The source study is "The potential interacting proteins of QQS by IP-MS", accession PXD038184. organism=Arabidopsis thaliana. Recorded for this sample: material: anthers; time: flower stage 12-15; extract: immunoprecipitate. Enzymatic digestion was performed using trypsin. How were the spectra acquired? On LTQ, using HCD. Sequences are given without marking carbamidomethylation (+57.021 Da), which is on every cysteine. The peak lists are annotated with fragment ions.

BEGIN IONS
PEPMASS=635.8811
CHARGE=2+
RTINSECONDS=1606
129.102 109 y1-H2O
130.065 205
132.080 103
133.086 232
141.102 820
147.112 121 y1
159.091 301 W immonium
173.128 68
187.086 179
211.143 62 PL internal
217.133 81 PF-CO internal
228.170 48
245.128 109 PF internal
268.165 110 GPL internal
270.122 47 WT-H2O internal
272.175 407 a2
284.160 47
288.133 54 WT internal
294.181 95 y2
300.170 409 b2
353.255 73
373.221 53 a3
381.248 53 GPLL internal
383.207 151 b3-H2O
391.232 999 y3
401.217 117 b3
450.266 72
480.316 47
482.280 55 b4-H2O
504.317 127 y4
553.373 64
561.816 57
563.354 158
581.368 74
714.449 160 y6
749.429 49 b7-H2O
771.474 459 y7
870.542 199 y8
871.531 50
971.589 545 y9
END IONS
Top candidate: IWTVGPLLPFK, probability 0.99
Modified residues: none; Matched intensity: 68%; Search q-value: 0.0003; Observed mass: 1269.748 Da